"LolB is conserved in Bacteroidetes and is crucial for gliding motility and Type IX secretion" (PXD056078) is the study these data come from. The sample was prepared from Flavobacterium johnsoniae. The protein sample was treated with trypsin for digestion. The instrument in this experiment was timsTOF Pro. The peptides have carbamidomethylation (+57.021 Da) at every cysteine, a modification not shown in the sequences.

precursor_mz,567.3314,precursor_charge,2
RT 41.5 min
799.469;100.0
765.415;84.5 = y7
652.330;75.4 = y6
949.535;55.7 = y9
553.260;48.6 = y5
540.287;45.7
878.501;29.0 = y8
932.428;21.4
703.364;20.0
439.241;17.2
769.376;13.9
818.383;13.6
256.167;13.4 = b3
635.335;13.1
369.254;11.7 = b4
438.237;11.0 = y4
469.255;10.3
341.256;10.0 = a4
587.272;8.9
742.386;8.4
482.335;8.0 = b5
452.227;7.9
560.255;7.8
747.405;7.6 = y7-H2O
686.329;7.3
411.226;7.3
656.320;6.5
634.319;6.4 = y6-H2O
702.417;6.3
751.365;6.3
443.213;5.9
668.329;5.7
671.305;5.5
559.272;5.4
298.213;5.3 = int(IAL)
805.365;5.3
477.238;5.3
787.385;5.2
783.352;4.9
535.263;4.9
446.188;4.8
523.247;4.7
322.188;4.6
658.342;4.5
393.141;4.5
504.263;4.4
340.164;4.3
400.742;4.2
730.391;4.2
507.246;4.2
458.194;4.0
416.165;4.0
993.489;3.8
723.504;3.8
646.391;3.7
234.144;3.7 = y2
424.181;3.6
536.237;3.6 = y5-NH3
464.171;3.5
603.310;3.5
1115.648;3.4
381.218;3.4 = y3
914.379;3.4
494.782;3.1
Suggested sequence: AIALIVN(deam)GFSK [0.99]
Modifications: deamidation on N7
Backbone bonds with an ion: 8 of 10
Precursor neutral mass: 1132.648 Da